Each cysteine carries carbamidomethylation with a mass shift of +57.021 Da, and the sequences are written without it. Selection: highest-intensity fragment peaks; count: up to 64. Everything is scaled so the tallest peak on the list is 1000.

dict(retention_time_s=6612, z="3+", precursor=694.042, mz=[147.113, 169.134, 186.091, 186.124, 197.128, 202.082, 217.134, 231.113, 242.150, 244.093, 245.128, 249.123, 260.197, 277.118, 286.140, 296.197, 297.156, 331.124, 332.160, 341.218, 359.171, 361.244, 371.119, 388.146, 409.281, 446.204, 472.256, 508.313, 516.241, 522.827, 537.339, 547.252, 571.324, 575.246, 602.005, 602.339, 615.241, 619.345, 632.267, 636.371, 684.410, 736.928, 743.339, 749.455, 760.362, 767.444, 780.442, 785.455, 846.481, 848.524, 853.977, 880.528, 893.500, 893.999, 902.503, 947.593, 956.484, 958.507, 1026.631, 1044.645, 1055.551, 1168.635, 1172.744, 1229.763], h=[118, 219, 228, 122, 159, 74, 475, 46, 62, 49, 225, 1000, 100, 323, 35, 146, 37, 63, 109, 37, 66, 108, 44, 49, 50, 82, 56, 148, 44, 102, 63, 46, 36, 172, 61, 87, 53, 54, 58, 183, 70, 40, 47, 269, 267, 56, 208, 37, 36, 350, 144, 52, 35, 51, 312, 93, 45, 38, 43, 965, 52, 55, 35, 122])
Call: FEPFSNEGKPVVIQFTIK (very strong, 99%)
Mods: none; Calculated mass: 2079.1041 Da; Explained intensity: 84%; Backbone bonds with an ion: 15 of 17
Peak labels: 249.123 a2 | 1044.645 y9 | 217.134 internal PF-CO | 848.524 y7 | 277.118 b2 | 902.503 y16^2 | 749.455 y6 | 245.128 internal PF | 169.134 internal PV-CO | 780.442 y14^2 | 636.371 y5 | 575.246 internal PFSNE | 197.128 internal PV | 508.313 y4 | 296.197 internal PVV | 853.977 y15^2 | 1229.763 y11 | 186.124 internal GK | 147.113 y1 | 332.160 internal PFS | 361.244 y3 | 522.827 y9^2 | 260.197 y2 | 947.593 y8 | 602.339 y16^3+i | 446.204 internal PFSN | 202.082 internal SN | 684.410 internal PVVIQF | 331.124 internal SNE | 537.339 internal PVVIQ | 242.150 internal IQ | 602.005 y16^3 | 632.267 internal PFSNEG | 619.345 y5-NH3 | 893.999 y16-H2O^2+i | 409.281 internal PVVI | 244.093 internal NE | 388.146 internal SNEG | 1026.631 y9-H2O | 736.928 y13^2 | 958.507 b17-H2O^2 | 341.218 internal VIQ | 893.500 y16-H2O^2 | 1172.744 y10

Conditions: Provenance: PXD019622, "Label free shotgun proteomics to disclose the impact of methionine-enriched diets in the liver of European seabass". The sample is from Dicentrarchus labrax. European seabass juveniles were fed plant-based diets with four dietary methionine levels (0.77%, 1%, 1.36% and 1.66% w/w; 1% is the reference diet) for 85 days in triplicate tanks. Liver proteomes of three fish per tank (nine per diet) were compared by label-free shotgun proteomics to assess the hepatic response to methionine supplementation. Experimental condition: material: liver; time: 85 days of feeding. Digestion enzyme: trypsin. Run on Q Exactive.